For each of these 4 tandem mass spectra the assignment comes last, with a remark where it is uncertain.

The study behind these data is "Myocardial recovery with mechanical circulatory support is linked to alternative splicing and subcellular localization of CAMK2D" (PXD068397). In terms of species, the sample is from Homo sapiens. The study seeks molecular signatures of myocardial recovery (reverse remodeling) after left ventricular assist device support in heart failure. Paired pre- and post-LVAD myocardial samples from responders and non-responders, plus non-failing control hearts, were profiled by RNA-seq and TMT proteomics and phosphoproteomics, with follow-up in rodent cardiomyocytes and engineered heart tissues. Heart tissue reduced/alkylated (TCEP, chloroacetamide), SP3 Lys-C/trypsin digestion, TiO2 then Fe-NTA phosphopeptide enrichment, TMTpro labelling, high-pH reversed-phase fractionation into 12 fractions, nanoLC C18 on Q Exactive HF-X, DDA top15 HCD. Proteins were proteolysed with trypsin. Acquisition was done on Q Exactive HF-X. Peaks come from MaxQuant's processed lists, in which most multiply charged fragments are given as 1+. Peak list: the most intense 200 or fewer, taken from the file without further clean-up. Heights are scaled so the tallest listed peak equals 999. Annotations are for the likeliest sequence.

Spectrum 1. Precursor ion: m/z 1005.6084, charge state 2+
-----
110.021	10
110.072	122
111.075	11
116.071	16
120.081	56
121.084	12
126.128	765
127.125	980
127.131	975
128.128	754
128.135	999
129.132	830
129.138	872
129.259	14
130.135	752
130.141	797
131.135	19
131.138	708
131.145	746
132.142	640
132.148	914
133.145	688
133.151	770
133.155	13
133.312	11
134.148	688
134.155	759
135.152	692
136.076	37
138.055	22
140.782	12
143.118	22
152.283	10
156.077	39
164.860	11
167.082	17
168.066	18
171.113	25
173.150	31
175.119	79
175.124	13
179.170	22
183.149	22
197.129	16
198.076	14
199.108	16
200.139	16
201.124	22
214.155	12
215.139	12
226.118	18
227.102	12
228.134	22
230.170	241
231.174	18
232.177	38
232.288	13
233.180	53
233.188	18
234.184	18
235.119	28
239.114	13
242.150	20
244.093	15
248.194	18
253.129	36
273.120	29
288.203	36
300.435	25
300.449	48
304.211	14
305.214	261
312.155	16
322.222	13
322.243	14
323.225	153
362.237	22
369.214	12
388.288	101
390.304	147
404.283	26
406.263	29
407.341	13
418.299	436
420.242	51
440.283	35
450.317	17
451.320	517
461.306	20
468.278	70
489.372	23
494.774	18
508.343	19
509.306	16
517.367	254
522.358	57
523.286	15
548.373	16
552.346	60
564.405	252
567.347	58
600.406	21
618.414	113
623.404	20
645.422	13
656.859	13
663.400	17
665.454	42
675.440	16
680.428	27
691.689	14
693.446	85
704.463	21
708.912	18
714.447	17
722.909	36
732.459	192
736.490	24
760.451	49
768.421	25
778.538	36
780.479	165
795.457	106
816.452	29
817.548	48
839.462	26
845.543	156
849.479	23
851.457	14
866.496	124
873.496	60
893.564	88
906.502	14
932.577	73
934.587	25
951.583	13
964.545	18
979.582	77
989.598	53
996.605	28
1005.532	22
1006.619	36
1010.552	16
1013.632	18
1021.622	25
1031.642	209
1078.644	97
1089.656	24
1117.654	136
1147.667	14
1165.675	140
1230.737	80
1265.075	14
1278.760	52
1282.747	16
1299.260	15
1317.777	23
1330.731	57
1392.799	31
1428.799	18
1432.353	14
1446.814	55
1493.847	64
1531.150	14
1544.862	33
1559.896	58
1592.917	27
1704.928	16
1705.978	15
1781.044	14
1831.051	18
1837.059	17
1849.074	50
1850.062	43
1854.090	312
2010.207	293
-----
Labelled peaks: 451.320 is y1 +K(+304.21) | 564.405 is y2 +L | 693.446 is y3 +E | 780.479 is y4 +S | 893.564 is y5 +L | 1021.622 is y6 +Q | 1078.644 is y7 +G | 1165.675 is y8 +S | 1278.760 is y9 +L | 1392.799 is y10 +N | 1493.847 is y11 +T | 1592.917 is y12 +V | 418.299 is b1 +(+304.21)-L | 517.367 is b2 +V | 618.414 is b3 +T | 732.459 is b4 +N | 845.543 is b5 +L | 932.577 is b6 +S | 989.598 is b7 +G | 1117.654 is b8 +Q | 1230.737 is b9 +L | 1317.777 is b10 +S | 1446.814 is b11 +E | 1559.896 is b12 +L | 675.440 is y3-H2O | 1147.667 is y8-H2O | 600.406 is b3-H2O | 714.447 is b4-H2O | 1428.799 is b11-H2O | 390.304 is a1 | 489.372 is a2 | 704.463 is a4 | 817.548 is a5 | 1089.656 is a8 | 996.605 is p-H2O++ | 2010.207 is p | 200.139 is int(NL-CO) | 201.124 is int(VT) | 214.155 is int(QL-CO) | 228.134 is int(NL) | 242.150 is int(QL) | 273.120 is int(SGQ) | 305.214 is intact tag | 126.128 is reporter ion | 127.125 is reporter ion | 127.131 is reporter ion | 128.128 is reporter ion | 128.135 is reporter ion | 129.132 is reporter ion | 129.138 is reporter ion | 130.135 is reporter ion | 130.141 is reporter ion | 131.135 is reporter ion | 131.138 is reporter ion | 131.145 is reporter ion | 132.142 is reporter ion | 132.148 is reporter ion | 133.145 is reporter ion | 133.151 is reporter ion | 133.155 is reporter ion | 134.148 is reporter ion | 134.155 is reporter ion | 135.152 is reporter ion
Call: (+304.21)-LVTNLSGQLSELK(+304.21)
Confidence: 99%
Runners-up: nothing close
Mods: a TMTpro tag on the N-terminus and a TMTpro tag on K13
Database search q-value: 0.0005
From protein: Inositol 1,4,5-trisphosphate-gated calcium channel ITPR1 (ITPR1, Q14643)
Protein positions: 2716-2728

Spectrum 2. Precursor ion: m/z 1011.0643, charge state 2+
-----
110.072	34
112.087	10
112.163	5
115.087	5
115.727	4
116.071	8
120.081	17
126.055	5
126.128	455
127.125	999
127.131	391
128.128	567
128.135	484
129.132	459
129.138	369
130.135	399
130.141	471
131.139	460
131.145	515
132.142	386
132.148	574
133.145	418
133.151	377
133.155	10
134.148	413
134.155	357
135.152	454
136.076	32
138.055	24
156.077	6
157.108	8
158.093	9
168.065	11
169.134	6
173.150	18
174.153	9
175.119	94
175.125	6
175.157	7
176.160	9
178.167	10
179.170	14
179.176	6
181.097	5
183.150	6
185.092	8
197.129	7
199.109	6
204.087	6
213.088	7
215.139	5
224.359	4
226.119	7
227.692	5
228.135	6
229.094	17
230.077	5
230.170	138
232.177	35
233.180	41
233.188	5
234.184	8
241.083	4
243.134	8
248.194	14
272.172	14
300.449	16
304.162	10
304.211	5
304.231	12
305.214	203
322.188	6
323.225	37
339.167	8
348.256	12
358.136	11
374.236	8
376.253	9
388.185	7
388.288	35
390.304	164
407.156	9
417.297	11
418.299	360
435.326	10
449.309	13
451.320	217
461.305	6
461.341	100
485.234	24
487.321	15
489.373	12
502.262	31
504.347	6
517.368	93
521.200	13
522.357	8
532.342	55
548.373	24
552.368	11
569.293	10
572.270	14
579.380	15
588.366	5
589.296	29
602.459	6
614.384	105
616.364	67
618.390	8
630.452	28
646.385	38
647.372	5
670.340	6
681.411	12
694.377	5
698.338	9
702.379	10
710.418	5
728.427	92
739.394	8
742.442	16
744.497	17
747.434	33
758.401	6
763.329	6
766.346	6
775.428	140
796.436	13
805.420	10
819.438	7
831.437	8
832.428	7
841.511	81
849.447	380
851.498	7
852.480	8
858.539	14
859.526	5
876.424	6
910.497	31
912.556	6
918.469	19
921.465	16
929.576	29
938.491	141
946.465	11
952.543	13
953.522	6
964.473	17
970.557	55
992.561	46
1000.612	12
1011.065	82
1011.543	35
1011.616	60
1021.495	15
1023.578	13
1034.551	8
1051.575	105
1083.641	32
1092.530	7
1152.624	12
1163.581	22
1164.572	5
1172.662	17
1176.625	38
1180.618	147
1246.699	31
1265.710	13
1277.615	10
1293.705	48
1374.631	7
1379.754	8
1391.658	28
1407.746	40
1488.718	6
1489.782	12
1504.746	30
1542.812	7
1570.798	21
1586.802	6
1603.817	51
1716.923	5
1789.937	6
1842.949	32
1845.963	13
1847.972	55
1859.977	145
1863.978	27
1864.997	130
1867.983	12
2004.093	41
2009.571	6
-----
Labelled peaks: 451.320 is y1 +K(+304.21) | 614.384 is y2 +Y | 728.427 is y3 +N | 841.511 is y4 +L | 970.557 is y5 +E | 1083.641 is y6 +L | 1246.699 is y7 +Y | 1489.782 is y9 +NE | 1603.817 is y10 +N | 418.299 is b1 +(+304.21)-L | 532.342 is b2 +N | 646.385 is b3 +N | 775.428 is b4 +E | 938.491 is b5 +Y | 1051.575 is b6 +L | 1180.618 is b7 +E | 1293.705 is b8 +L | 1407.746 is b9 +N | 1570.798 is b10 +Y | 710.418 is y3-H2O | 952.543 is y5-H2O | 953.522 is y5-NH3 | 1586.802 is y10-NH3 | 758.401 is b4-NH3 | 921.465 is b5-NH3 | 1034.551 is b6-NH3 | 1163.581 is b7-NH3 | 390.304 is a1 | 504.347 is a2 | 618.390 is a3 | 747.434 is a4 | 910.497 is a5 | 1023.578 is a6 | 1152.624 is a7 | 1265.710 is a8 | 1379.754 is a9 | 1542.812 is a10 | 1011.065 is p++ | 215.139 is int(LE-CO) | 228.135 is int(LN) | 229.094 is int(NN) | 243.134 is int(LE) | 358.136 is int(NNE) | 407.156 is int(NEY) | 521.200 is int(NNEY) | 136.076 is Y immonium | 305.214 is intact tag | 126.128 is reporter ion | 127.125 is reporter ion | 127.131 is reporter ion | 128.128 is reporter ion | 128.135 is reporter ion | 129.132 is reporter ion | 129.138 is reporter ion | 130.135 is reporter ion | 130.141 is reporter ion | 131.139 is reporter ion | 131.145 is reporter ion | 132.142 is reporter ion | 132.148 is reporter ion | 133.145 is reporter ion | 133.151 is reporter ion | 133.155 is reporter ion | 134.148 is reporter ion | 134.155 is reporter ion | 135.152 is reporter ion
Call: (+304.21)-LNNEYLELNYK(+304.21)
Confidence: 99%
Runners-up: nothing close
Mods: a TMTpro tag on the N-terminus and a TMTpro tag on K11
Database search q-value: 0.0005
From protein: Neprilysin (MME, P08473)
Protein positions: 493-503

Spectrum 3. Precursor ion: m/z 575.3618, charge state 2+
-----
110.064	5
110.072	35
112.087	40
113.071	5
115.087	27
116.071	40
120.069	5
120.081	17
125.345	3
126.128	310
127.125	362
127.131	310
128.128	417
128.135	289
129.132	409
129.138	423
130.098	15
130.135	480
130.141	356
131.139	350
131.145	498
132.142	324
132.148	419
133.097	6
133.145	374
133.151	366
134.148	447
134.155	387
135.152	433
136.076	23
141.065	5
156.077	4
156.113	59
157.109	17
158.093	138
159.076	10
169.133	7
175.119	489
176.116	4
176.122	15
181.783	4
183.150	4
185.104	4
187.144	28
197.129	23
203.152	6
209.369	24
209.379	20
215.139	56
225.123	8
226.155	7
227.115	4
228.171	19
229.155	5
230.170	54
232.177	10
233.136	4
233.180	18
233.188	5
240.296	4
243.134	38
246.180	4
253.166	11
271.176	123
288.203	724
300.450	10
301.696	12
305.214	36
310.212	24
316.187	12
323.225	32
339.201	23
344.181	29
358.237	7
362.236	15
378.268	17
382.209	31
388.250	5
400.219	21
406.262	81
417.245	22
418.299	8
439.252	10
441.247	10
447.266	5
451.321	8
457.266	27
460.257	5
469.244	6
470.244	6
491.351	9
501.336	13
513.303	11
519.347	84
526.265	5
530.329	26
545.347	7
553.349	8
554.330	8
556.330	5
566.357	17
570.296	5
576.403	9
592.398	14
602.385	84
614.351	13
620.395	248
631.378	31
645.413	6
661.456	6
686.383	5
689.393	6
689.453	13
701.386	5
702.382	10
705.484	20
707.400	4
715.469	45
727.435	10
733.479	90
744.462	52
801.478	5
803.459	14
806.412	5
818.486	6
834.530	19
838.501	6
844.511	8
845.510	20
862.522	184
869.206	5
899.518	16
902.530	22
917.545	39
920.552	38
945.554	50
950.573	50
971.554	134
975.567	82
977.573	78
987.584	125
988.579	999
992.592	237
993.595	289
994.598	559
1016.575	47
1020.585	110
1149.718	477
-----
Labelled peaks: 175.119 is y1 +R | 288.203 is y2 +L | 417.245 is y3 +E | 530.329 is y4 +I | 631.378 is y5 +T | 744.462 is y6 +L | 406.262 is b1 +(+304.21)-T | 519.347 is b2 +L | 620.395 is b3 +T | 733.479 is b4 +I | 862.522 is b5 +E | 157.109 is y1-H2O | 158.093 is y1-NH3 | 271.176 is y2-NH3 | 400.219 is y3-NH3 | 513.303 is y4-NH3 | 614.351 is y5-NH3 | 727.435 is y6-NH3 | 501.336 is b2-H2O | 602.385 is b3-H2O | 715.469 is b4-H2O | 844.511 is b5-H2O | 378.268 is a1 | 491.351 is a2 | 592.398 is a3 | 705.484 is a4 | 834.530 is a5 | 566.357 is p-H2O++ | 1149.718 is p | 344.181 is int(TIE) | 457.266 is int(LTIE) | 112.087 is R-NH3 immonium | 305.214 is intact tag | 126.128 is reporter ion | 127.125 is reporter ion | 127.131 is reporter ion | 128.128 is reporter ion | 128.135 is reporter ion | 129.132 is reporter ion | 129.138 is reporter ion | 130.135 is reporter ion | 130.141 is reporter ion | 131.139 is reporter ion | 131.145 is reporter ion | 132.142 is reporter ion | 132.148 is reporter ion | 133.145 is reporter ion | 133.151 is reporter ion | 134.148 is reporter ion | 134.155 is reporter ion | 135.152 is reporter ion | 176.122 is y1 M+1
Call: (+304.21)-TLTIELR
Confidence: 99%
Runners-up: nothing close
Mods: a TMTpro tag on the N-terminus
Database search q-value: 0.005
From protein: Trimethyllysine dioxygenase, mitochondrial (TMLHE, Q9NVH6)
Protein positions: 358-364

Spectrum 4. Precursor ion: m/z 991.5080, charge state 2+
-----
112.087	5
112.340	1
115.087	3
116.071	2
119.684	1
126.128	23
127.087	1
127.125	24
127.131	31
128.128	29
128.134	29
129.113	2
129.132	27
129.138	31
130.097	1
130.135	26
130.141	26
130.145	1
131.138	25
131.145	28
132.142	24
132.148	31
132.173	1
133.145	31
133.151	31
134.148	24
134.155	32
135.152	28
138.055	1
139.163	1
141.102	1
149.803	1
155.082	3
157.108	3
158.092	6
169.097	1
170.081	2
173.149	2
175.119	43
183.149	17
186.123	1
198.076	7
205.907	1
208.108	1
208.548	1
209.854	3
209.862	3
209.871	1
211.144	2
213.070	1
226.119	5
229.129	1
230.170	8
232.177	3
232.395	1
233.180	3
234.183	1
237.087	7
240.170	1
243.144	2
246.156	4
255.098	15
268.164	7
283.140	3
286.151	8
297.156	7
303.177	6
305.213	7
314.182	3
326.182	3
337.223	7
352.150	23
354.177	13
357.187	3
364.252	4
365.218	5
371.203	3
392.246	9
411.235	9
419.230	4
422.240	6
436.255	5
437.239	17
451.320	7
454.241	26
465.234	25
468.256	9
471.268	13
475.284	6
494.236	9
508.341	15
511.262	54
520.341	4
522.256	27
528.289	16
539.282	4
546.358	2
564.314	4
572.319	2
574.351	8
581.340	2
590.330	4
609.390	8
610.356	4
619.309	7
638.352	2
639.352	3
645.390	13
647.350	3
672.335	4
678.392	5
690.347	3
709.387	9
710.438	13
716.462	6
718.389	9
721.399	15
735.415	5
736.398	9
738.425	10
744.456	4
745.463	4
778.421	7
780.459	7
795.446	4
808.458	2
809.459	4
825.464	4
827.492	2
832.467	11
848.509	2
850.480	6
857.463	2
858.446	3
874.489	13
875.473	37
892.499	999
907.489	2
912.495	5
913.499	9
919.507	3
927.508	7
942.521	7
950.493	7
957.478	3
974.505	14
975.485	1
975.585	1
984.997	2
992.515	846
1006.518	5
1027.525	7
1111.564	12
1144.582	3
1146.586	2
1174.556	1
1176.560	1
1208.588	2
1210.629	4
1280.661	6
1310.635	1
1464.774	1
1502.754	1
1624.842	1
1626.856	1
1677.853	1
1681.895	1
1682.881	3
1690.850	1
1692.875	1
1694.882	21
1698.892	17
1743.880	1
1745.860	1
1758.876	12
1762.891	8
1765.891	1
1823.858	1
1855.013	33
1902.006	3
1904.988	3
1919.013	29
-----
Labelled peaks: 451.320 is y1 +K(+304.21) | 508.341 is y2 +G | 609.390 is y3 +T | 710.438 is y4 +T | 825.464 is y5 +D | 912.495 is y6 +S | 1027.525 is y7 +D | 1174.556 is y8 +M(+15.99) | 392.246 is b1 +(+304.21)-S | 539.282 is b2 +M(+15.99) | 638.352 is b3 +V | 709.387 is b4 +A | 808.458 is b5 +V | 1280.661 is y10-CH4SO | 475.284 is b2-CH4SO | 574.351 is b3-CH4SO | 645.390 is b4-CH4SO | 744.456 is b5-CH4SO | 1006.518 is b7-CH4SO | 364.252 is a1 | 610.356 is a3 | 780.459 is a5 | 305.213 is intact tag | 126.128 is reporter ion | 127.125 is reporter ion | 127.131 is reporter ion | 128.128 is reporter ion | 128.134 is reporter ion | 129.132 is reporter ion | 129.138 is reporter ion | 130.135 is reporter ion | 130.141 is reporter ion | 130.145 is reporter ion | 131.138 is reporter ion | 131.145 is reporter ion | 132.142 is reporter ion | 132.148 is reporter ion | 133.145 is reporter ion | 133.151 is reporter ion | 134.148 is reporter ion | 134.155 is reporter ion | 135.152 is reporter ion
Call: (+304.21)-SM(+15.99)VAVM(+15.99)DSDTTGK(+304.21)
Confidence: 60%
Runners-up: nothing close